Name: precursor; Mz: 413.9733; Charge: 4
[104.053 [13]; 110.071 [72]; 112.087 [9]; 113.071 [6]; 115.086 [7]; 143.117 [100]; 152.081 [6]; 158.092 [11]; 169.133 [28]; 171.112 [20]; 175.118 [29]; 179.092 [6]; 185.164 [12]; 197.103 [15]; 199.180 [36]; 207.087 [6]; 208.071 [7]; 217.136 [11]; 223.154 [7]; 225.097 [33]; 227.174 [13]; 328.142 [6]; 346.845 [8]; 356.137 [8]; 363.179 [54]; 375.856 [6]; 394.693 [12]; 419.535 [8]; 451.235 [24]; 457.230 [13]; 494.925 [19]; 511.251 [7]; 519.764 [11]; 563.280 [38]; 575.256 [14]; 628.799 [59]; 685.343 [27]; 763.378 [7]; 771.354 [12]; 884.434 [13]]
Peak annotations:
- 175.118: y(1)
- 363.179: y(3)
- 575.256: y(5)
- 394.693: y(7)^2
- 451.235: y(8)^2
- 519.764: y(9)^2
- 346.845: y(9)^3
- 563.280: y(10)^2
- 375.856: y(10)^3
- 628.799: y(11)^2
- 419.535: y(11)^3
- 685.343: y(12)^2
- 457.230: y(12)^3
- 494.925: y(13)^3
- 171.112: b(2)
- 158.092: y(1)-NH3
- 771.354: y(7)-NH3
- 884.434: y(8)-NH3
- 511.251: y(9)-NH3^2
- 143.117: a(2)
- 197.103: internal-SH-CO
- 199.180: internal-IL-CO
- 207.087: internal-SH-H2O
- 225.097: internal-SH
- 227.174: internal-IL
- 356.137: internal-MSH
- 104.053: Imm-M
- 110.071: Imm-H
- 112.087: Imm-R-NH3
Suggested sequence: AVILMSHLGRPDGMR
How sure: very high
Molecular formula: C70H121N23O19S2 | Precursor mass error: -0.6 ppm | Matched intensity: 87% | Backbone bonds with an ion: 10 of 14 | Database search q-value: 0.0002 | Source protein: Phosphoglycerate kinase (bma-pgk-1, A0A0H5S3P5) | Residues: 56-70 | Stretches of unproven order: A1-V2, G9-R10, P11-D12, G13-M14

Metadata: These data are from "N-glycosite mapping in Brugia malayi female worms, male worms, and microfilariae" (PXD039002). Material from Brugia malayi was analysed. Experimental condition: material: whole worms; time: adult male; treatment: PNGase F deglycosylation in 18O water; extract: total tryptic peptides (no enrichment). Proteins were digested with trypsin. The data come from Q Exactive.